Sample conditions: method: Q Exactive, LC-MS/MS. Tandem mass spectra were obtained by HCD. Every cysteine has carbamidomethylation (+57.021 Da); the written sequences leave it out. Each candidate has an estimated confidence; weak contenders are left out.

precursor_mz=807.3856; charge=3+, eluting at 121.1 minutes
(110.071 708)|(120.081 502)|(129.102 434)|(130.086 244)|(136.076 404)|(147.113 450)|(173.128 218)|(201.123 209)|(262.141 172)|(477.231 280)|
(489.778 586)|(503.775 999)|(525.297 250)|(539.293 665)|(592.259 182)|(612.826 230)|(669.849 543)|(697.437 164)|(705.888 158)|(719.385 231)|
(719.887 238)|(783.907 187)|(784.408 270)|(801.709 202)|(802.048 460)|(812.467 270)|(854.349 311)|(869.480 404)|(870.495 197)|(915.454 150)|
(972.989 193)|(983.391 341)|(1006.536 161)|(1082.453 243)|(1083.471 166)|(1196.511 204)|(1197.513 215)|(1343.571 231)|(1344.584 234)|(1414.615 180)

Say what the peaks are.
147.113	y1
262.141	y2
477.231	y4
592.259	y5
854.349	y7
983.391	y8
1082.453	y9
1196.511	y10
1343.571	y11
1414.615	y12
201.123	b2
697.437	b6
812.467	b7
869.480	b8
1006.536	b9
503.775	b9^2+
539.293	b10^2+
612.826	b11^2+
669.849	b12^2+
719.385	b13^2+
783.907	b14^2+
129.102	y1-H2O
130.086	y1-NH3
173.128	a2
801.709	precursor-NH3^3+
110.071	Imm-H
120.081	Imm-F
719.887	b13^2+ isotope
784.408	b14^2+ isotope
802.048	precursor-NH3^3+ isotope
1197.513	y10 isotope
1344.584	y11 isotope

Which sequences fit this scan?
SLRILNN[Deamidated]GHAFNVEFDDSQDK - 0.98

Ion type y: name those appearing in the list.
y1, y2, y4, y5, y7, y8, y9, y10, y11 and y12.

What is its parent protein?
Carbonic anhydrase 2 (CA2, P00918), residues 56 to 76.

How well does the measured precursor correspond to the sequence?
Theory gives m/z 807.3874; the error is then -2.2 ppm.